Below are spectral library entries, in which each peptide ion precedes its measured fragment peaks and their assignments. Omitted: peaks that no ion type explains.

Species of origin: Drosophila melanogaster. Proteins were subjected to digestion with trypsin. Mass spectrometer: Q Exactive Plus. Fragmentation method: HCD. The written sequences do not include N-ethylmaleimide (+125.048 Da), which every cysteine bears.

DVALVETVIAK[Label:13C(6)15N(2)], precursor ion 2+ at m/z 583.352
84.05 6 E-H2O immonium
86.10 94 L/I immonium
88.04 6 a1
102.06 7 E immonium
137.12 11 y1-H2O
155.13 11 y1
157.13 26 int AL-CO
173.13 9 int TV-CO
185.13 25 int AL
185.17 20 int LV-CO
187.11 100 a2
201.12 7 int TV
213.16 10 int LV
215.10 80 b2
226.16 8 y2
286.14 70 b3
339.25 10 y3
399.22 19 b4
539.37 9 y5
668.41 33 y6
767.48 60 y7
880.56 26 y8
951.60 43 y9
Estimated probability: 0.99

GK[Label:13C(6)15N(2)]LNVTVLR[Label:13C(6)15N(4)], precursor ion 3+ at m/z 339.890
72.08 100 V immonium
74.06 41 T immonium
86.10 75 L/I immonium
173.13 10 int VT-CO
185.13 32 y1
194.14 8 b2
199.14 4 y3^2
201.12 6 int VT
228.13 4 int LN
289.21 6 b3-H2O
298.21 36 y2
333.89 6 prec-H2O^3
397.28 65 y3
404.24 15 b4-NH3
421.27 14 b4
498.33 40 y4
503.31 5 b5-NH3
520.33 12 b5
Estimated probability: 0.99

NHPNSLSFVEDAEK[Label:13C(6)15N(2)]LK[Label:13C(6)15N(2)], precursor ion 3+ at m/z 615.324
137.12 28 y1-H2O
155.13 12 y1
187.07 10 int DA
201.12 13 int SL
202.08 11 int NS
212.10 10 int PN
229.12 13 int VE
235.08 41 b2-NH3
252.11 58 b2
268.21 10 y2
299.14 9 int PNS
315.17 11 int NSL
366.67 12 b7-H2O^2
375.68 9 b7^2
404.32 11 y3
415.73 13 y7-H2O^2
474.27 19 y8^2
533.36 10 y4
550.24 20 b5
604.40 24 y5
609.65 12 prec-NH3^3
645.31 9 b6-H2O
663.32 12 b6
719.43 48 y6
732.34 44 b7-H2O
750.35 38 b7
796.93 60 y14^2
830.46 17 y7-H2O
848.47 100 y7
879.41 21 b8-H2O
897.42 51 b8
929.52 33 y8-H2O
947.54 46 y8
996.49 11 b9
1094.61 15 y9
1181.64 19 y10
Estimated probability: 0.99

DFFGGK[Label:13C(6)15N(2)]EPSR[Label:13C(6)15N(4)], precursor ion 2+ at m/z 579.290
84.05 11 E-H2O immonium
102.06 11 E immonium
120.08 65 F immonium
185.13 21 y1
235.11 71 a2
263.10 57 b2
369.21 31 y3
374.71 23 y7^2
410.17 6 b3
448.24 100 y8^2
498.26 17 y4
521.78 43 y9^2
570.29 13 prec-H2O^2
634.36 8 y5
691.39 20 y6
748.41 76 y7
789.37 7 b7
895.48 33 y8
Estimated probability: 0.99

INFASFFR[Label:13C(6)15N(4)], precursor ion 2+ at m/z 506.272
86.10 100 L/I immonium
120.08 32 F immonium
185.13 6 y1
200.14 4 a2
211.11 5 b2-NH3
219.11 2 int FA
228.13 19 b2
235.11 2 int SF
375.20 3 b3
479.27 2 y3
566.30 18 y4
637.33 16 y5
784.40 26 y6
881.42 2 y7-NH3
898.45 11 y7
Estimated probability: 0.99